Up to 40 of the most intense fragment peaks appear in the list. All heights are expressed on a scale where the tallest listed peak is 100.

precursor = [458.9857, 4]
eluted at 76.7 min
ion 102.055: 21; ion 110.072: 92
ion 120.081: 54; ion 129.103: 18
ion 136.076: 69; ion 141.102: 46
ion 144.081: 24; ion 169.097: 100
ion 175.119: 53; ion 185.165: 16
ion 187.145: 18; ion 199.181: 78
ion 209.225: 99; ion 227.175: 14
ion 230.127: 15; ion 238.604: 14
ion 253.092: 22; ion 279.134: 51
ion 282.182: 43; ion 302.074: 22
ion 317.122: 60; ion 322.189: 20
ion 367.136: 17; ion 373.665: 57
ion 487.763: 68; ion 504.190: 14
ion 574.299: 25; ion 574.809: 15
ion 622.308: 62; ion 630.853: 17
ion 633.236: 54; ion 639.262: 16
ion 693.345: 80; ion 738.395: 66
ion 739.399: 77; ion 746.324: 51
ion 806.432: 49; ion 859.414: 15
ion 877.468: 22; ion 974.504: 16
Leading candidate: DHNHELLPALAYHFR
Reliability: 99%
Mods: none
Molecular formula: C84H121N25O22
Calculated monoisotopic mass: 1831.9118 Da
Precursor error: +1.0 ppm
Matched intensity: 70%
Cleavages seen: 13 of 14
Order taken from the database: D1-H2
Peaks accounted for:
  175.119 y1+
  322.189 y2+
  230.127 y3++
  622.308 y4+
  693.345 y5+
  806.432 y6+
  877.468 y7+
  487.763 y8++
  253.092 b2+
  367.136 b3+
  504.190 b4+
  633.236 b5+
  317.122 b5++
  746.324 b6+
  373.665 b6++
  859.414 b7+
  141.102 int(PA-CO)
  169.097 int(PA)
  199.181 int(LL-CO)
  227.175 int(LL)
  282.182 int(LPA)
  102.055 E immonium
  110.072 H immonium
  120.081 F immonium
  136.076 Y immonium

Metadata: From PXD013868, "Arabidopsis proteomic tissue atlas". The origin of the sample is Arabidopsis thaliana. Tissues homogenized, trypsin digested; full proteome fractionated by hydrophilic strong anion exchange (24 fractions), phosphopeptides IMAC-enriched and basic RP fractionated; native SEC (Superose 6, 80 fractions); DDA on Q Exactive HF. Conditions of this sample: strain: Columbia-0; genotype: wild type. The enzyme used for digestion was trypsin. Instrument and fragmentation method: Q Exactive HF, HCD.